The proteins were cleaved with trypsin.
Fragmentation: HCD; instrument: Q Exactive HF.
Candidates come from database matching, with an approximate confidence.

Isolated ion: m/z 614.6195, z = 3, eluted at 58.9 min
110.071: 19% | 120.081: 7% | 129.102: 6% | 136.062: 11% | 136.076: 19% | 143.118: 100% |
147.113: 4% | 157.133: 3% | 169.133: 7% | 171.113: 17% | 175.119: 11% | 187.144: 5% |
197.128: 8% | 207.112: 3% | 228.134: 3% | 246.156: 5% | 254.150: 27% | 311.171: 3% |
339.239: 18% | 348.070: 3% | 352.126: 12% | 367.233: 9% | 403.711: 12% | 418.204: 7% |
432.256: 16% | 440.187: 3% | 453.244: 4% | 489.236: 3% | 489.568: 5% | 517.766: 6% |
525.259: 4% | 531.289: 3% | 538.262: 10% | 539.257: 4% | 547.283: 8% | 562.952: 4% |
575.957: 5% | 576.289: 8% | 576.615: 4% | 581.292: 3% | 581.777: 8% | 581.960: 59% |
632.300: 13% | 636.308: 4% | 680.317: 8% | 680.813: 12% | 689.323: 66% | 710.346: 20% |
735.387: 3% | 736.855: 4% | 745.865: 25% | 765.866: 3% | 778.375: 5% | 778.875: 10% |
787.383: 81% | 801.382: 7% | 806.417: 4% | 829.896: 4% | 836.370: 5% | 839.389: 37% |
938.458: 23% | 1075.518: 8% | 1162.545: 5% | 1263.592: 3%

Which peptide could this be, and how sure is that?
GIT(+79.97)INTSHVEYDSAVR
Chance of being right: 0.99

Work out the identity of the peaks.
110.071,Imm-H
136.076,Imm-Y
143.118,a(2)+
171.113,b(2)+
175.119,y(1)+
228.134,internal IN
254.150,b(3)-H3PO4+
352.126,b(3)+
367.233,b(4)-H3PO4+
403.711,b(8)-H3PO4++
432.256,y(4)+
440.187,internal NTSH
453.244,b(9)-H3PO4++
517.766,b(10)-H3PO4++
538.262,y(9)++
547.283,y(5)+
581.777,y(10)++
581.960,precursor-H3PO4+++
632.300,y(11)++
680.317,y(12)-H2O++
680.813,y(12)-NH3++
689.323,y(12)++
710.346,y(6)+
736.855,y(13)-H2O++
745.865,y(13)++
787.383,y(14)-H3PO4++
806.417,b(8)-H3PO4+
836.370,y(14)++
839.389,y(7)+
938.458,y(8)+
1075.518,y(9)+
1162.545,y(10)+
1263.592,y(11)+

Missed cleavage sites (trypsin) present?
None.

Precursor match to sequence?
Expected m/z 614.6192; deviation +0.5 ppm.

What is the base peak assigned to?
m/z 143.118 = a(2)+; the first 2 residues (GI), charge 1+, minus CO.

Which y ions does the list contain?
y1, y4, y5, y6, y7, y8, y9, y10, y11, y12, y13 and y14.